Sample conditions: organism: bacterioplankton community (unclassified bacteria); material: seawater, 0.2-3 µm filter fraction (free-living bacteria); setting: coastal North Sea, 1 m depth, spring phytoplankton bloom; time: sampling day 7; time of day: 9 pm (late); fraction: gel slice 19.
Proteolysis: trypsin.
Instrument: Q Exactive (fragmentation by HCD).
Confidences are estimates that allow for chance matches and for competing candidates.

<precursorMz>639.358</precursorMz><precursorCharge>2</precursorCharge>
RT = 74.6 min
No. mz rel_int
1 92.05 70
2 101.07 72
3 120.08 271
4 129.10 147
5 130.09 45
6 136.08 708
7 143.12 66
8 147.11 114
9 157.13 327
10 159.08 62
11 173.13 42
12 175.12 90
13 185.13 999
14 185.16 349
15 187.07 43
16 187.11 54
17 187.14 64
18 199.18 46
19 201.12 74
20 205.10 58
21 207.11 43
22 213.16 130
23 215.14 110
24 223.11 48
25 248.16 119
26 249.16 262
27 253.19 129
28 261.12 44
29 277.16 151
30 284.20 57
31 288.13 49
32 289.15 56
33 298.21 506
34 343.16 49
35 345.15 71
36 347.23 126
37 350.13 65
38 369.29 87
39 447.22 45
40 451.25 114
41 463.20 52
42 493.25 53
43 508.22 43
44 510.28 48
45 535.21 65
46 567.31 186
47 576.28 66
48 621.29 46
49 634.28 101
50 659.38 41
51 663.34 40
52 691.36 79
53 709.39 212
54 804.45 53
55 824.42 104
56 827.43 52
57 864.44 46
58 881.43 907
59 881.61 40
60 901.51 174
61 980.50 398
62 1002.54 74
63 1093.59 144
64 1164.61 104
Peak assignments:
129.10: y_1-H2O
130.09: y_1-NH3
136.08: Y immonium
147.11: y_1
157.13: a_2
159.08: internal DA-CO
173.13: internal VT-CO
185.13: b_2
185.16: internal LV-CO
187.07: internal DA
201.12: internal VT
213.16: internal LV
248.16: y_2
284.20: internal ALV
298.21: b_3
343.16: internal VGDA
347.23: y_3
567.31: y_5
709.39: y_7
824.42: y_8
881.43: y_9
980.50: y_10
1093.59: y_11
1164.61: y_12
Possible identities:
* IALVGDAAGYVTK (firm, 99%)
Mods: none
Bond coverage: 10 of 12
Neutral mass: 1276.701 Da
Order not shown by the fragments: G9-Y10